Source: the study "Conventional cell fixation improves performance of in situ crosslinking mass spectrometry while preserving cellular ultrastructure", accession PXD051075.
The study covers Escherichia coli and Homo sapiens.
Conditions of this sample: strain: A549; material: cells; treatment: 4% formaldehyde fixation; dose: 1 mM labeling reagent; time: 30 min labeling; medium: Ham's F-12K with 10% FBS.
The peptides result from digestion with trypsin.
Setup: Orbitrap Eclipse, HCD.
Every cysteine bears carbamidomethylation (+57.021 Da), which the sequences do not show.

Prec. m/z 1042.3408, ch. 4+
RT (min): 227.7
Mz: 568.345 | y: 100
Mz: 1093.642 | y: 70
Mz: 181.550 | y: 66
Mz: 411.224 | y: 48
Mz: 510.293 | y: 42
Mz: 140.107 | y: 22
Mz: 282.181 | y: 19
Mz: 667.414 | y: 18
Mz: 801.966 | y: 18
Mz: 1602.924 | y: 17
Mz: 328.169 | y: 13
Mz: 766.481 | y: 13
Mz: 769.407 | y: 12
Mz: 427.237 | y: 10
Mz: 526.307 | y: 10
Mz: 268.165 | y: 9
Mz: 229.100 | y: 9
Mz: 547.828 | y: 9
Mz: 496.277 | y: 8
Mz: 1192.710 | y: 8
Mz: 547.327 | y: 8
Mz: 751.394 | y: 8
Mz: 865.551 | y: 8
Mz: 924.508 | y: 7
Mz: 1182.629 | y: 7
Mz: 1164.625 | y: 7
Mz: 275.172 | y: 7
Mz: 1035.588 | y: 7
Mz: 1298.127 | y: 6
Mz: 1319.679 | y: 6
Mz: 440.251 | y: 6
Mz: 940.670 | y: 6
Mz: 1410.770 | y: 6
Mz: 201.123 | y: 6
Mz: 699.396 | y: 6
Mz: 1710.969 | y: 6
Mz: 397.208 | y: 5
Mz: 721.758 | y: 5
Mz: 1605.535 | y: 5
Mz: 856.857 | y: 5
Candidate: VEPAVSSVVNSIQVLTSK(+56.03)AAILETAPK(+56.03)EVPMVVVPPVGAK
Certainty: 35%
Not ruled out: none close
Precursor neutral mass: 4165.334 Da
Assignments: {"568.345": "y6", "1093.642": "y11", "411.224": "PK(+56.03)E internal", "510.293": "PK(+56.03)EV internal", "282.181": "PK(+56.03) internal", "667.414": "y7", "801.966": "y15++", "1602.924": "y15", "328.169": "VPM internal", "766.481": "y8", "769.407": "b8", "427.237": "VPMV internal", "526.307": "PMVVV internal", "268.165": "PAV internal", "229.100": "PM internal", "547.828": "y11++ 13C", "496.277": "b5", "1192.710": "y12", "547.327": "y11++", "751.394": "b8-H2O", "865.551": "y9", "1182.629": "b12", "1164.625": "b12-H2O", "275.172": "y3", "201.123": "a2", "397.208": "b4"}